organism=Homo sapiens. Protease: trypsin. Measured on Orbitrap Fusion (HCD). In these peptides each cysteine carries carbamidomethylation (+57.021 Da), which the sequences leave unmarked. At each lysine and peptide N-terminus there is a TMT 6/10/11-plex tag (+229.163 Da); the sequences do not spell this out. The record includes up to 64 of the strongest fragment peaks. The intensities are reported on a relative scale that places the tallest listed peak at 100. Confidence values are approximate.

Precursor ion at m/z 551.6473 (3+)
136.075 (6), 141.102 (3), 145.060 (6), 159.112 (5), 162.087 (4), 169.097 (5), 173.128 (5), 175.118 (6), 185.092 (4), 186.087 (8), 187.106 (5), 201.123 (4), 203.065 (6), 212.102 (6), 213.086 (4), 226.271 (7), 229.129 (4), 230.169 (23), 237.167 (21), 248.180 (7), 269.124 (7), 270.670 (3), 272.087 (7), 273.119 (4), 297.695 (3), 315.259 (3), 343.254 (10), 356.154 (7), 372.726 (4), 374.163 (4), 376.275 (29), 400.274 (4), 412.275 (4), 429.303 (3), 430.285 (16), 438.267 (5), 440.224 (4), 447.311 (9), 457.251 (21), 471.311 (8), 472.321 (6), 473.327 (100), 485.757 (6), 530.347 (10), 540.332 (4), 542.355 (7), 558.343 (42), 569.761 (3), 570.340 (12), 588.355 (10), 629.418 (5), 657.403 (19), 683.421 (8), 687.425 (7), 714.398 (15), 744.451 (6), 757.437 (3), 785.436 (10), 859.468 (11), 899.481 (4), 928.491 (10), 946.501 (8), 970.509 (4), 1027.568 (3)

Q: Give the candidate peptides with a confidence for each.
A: GIAADGANALLPANR (prob. 99%)

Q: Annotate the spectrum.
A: 175.118 -> y1 | 229.129 -> y4 2+ | 230.169 -> whole tag | 400.274 -> b2 | 440.224 -> y4-NH3 | 457.251 -> y4 | 471.311 -> b3 | 542.355 -> b4 | 570.340 -> y5 | 683.421 -> y6 | 714.398 -> b6 | 757.437 -> a7 | 785.436 -> b7 | 899.481 -> b8 | 970.509 -> b9